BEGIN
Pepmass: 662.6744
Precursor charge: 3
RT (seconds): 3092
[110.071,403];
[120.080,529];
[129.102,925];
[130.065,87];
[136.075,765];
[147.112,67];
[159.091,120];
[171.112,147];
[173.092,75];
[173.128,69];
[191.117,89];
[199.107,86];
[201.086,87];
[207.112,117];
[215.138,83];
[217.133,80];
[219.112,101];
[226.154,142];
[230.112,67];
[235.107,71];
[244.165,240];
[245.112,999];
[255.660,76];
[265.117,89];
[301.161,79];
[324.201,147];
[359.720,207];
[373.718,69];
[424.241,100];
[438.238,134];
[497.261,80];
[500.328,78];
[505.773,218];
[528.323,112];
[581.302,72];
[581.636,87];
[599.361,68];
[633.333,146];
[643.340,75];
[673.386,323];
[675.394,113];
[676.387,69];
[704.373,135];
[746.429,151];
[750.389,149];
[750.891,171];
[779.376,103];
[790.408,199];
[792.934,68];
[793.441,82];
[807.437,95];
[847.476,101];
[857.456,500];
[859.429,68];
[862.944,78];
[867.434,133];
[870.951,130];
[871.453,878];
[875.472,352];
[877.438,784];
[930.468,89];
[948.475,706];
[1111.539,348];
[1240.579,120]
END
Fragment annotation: 245.112 is y(2)+, 643.340 is y(5)+, 790.408 is y(6)+, 877.438 is y(7)+, 948.475 is y(8)+, 1111.539 is y(9)+, 1240.579 is y(10)+, 779.376 is y(13)++, 301.161 is b(3)+, 528.323 is b(5)+, 675.394 is b(6)+, 746.429 is b(7)+, 373.718 is b(7)++, 875.472 is b(8)+, 438.238 is b(8)++, 750.389 is b(13)++, 871.453 is b(15)++, 859.429 is y(7)-H2O+, 930.468 is y(8)-H2O+, 255.660 is b(5)-H2O++, 857.456 is b(8)-H2O+, 862.944 is b(15)-NH3++, 500.328 is a(5)+, 847.476 is a(8)+, 173.092 is AE-CO internal, 191.117 is FA-CO internal, 201.086 is AE internal, 207.112 is YA-CO internal, 219.112 is FA internal, 235.107 is YA internal, 120.080 is imm F, 136.075 is imm Y, 750.891 is b(13)++ isotope
Proposed sequence: SGRKVFAEYASFRLEPE
How sure: near certain
Precursor error: +0.3 ppm
Matched intensity: 64%
Protein's organism: Homo sapiens
Precursor neutral mass: 1985.001 Da

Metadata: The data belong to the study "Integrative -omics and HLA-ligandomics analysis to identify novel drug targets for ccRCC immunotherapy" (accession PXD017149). Derived from Homo sapiens. Conditions of this sample: material: tumor tissue; clinical group: clear cell renal cell carcinoma; extract: HLA class II peptides (Tü39 and L243 immunoprecipitation). No protease was used to prepare these peptides. Precursors were fragmented using HCD; instrument: LTQ Orbitrap.